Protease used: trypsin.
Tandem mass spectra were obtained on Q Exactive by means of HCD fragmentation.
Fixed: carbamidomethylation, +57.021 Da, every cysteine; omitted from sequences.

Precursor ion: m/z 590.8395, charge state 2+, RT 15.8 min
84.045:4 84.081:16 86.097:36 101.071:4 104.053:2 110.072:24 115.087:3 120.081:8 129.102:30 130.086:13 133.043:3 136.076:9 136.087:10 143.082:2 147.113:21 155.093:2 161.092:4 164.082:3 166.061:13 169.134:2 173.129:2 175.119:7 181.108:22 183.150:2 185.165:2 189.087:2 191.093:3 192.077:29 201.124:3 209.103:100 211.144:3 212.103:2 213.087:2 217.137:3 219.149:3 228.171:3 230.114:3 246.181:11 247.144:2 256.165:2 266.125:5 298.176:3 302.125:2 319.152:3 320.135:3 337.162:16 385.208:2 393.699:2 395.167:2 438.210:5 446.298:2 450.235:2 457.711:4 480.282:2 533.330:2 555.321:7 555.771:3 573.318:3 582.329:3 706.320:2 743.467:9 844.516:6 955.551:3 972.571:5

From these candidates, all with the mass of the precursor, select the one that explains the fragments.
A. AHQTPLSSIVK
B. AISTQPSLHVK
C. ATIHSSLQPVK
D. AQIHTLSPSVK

Which one? A, AHQTPLSSIVK.

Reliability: confident
Assignments: 84.05 imm(Q-NH3); 84.08 imm(K-NH3); 86.10 imm(L/I); 101.07 imm(Q); 110.07 imm(H); 129.10 y1-H2O; 130.09 y1-NH3; 147.11 y1; 173.13 LS-CO internal; 181.11 a2; 183.15 PL-CO internal; 191.09 b2-H2O; 201.12 LS internal; 209.10 b2; 211.14 PL internal; 212.10 QT-H2O internal; 228.17 y2-H2O; 230.11 QT internal; 246.18 y2; 266.13 HQ internal; 298.18 PLS internal; 319.15 b3-H2O; 320.14 b3-NH3; 337.16 b3; 385.21 PLSS internal; 438.21 b4; 446.30 y4; 533.33 y5; 555.32 y10++; 582.33 p-NH3++; 743.47 y7; 844.52 y8; 955.55 y9-NH3; 972.57 y9